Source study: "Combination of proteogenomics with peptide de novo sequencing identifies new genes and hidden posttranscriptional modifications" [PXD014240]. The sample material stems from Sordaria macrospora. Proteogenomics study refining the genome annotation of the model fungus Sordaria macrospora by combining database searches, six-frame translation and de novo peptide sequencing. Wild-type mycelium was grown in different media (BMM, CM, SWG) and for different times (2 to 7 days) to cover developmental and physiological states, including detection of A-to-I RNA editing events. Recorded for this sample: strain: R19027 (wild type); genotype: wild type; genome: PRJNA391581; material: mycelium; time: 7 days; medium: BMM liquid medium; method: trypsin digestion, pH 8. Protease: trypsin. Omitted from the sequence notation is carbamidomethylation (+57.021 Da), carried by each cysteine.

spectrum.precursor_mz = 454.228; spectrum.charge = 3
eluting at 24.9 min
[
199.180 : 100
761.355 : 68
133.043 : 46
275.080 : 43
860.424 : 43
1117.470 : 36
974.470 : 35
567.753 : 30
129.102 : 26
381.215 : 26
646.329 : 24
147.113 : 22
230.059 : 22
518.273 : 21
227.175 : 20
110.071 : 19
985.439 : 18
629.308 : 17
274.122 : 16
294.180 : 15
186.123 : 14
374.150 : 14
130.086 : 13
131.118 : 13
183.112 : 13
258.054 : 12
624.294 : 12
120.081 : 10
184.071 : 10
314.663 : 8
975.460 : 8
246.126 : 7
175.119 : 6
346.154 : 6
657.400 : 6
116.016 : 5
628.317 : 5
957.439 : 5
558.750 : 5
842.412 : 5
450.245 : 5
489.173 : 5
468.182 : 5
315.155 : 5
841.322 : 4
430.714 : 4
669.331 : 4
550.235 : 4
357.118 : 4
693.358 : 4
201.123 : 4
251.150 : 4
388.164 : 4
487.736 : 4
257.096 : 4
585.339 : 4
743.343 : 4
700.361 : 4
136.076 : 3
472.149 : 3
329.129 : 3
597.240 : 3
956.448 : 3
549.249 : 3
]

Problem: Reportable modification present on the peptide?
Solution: No, nothing to report.

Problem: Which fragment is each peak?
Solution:
| m/z | ion |
|---|---|
| 147.113 | y1 +K |
| 294.180 | y2 +F |
| 381.215 | y3 +S |
| 518.273 | y4 +H |
| 646.329 | y5 +Q |
| 761.355 | y6 +D |
| 860.424 | y7 +V |
| 430.714 | y7^2+ |
| 974.470 | y8 +N |
| 487.736 | y8^2+ |
| 567.753 | y9^2+ +C |
| 624.294 | y10^2+ +L |
| 227.175 | b2 +LL |
| 129.102 | y1-H2O |
| 130.086 | y1-NH3 |
| 628.317 | y5-H2O |
| 629.308 | y5-NH3 |
| 314.663 | y5-H2O^2+ |
| 315.155 | y5-NH3^2+ |
| 743.343 | y6-H2O |
| 842.412 | y7-H2O |
| 956.448 | y8-H2O |
| 957.439 | y8-NH3 |
| 1117.470 | y9-NH3 |
| 558.750 | y9-H2O^2+ |
| 199.180 | a2 |
| 246.126 | internal-LC-CO |
| 274.122 | internal-LC |
| 275.080 | internal-CN |
| 374.150 | internal-CNV |
| 388.164 | internal-LCN |
| 468.182 | internal-DQHS |
| 489.173 | internal-CNVD |
| 110.071 | imm H |
| 120.081 | imm F |
| 133.043 | imm C(cam) |

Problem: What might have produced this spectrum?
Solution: LLCNVDQHSFK 99%

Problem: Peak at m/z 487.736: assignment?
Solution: It is y8^2+ at m/z 487.736: the last 8 residues (NVDQHSFK), charge 2+.

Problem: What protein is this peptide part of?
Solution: Mannan endo-1,6-alpha-mannosidase (SMACR_03657, A0A8S8ZW98), residues 319 to 329.

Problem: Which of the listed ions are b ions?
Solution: b2.